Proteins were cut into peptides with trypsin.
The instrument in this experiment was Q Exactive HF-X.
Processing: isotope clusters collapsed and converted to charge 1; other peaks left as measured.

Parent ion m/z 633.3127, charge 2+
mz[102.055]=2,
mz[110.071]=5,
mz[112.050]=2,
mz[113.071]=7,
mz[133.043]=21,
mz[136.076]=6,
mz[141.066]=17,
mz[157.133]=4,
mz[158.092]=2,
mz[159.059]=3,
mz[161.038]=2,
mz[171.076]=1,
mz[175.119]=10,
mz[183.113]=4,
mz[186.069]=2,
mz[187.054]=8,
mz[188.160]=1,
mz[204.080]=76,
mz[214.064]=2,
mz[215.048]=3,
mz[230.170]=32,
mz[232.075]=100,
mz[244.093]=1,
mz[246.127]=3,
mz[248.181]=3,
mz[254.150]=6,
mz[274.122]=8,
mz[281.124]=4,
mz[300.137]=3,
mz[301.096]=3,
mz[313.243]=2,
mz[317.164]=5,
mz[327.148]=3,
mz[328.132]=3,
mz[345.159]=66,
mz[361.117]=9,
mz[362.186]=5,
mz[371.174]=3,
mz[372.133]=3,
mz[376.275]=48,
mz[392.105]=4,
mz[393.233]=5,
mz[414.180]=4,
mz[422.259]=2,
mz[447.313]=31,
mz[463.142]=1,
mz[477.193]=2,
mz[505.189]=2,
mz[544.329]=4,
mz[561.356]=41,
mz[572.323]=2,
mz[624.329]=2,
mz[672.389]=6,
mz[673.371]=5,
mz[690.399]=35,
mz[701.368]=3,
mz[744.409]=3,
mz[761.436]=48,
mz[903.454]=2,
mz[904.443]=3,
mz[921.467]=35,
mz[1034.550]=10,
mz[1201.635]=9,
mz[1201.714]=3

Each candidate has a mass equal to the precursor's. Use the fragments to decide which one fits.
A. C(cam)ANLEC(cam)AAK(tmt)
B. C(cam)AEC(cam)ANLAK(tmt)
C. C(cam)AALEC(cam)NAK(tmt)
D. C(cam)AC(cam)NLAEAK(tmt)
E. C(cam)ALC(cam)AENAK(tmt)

E
Matched b and y ions per candidate: 4 for A, 5 for B, 5 for C, 5 for D and 10 for E.

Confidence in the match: 99%
Annotation: y1+ +K(tmt) (376.275), y2+ +A (447.313), y3+ +N (561.356), y4+ +E (690.399), y5+ +A (761.436), y6+ +C(cam) (921.467), y7+ +L (1034.550), b2+ +C(cam)A (232.075), b3+ +L (345.159), b4+ +C(cam) (505.189), y3-NH3+ (544.329), y4-H2O+ (672.389), y4-NH3+ (673.371), y5-NH3+ (744.409), y6-H2O+ (903.454), y6-NH3+ (904.443), b2-H2O+ (214.064), b3-H2O+ (327.148), a1+ (133.043), a2+ (204.080), a3+ (317.164), a4+ (477.193), int. EN (244.093), int. LC(cam)-CO (246.127), int. LC(cam) (274.122), int. C(cam)AE (361.117), Imm-E (102.055), cleaved tag (230.170)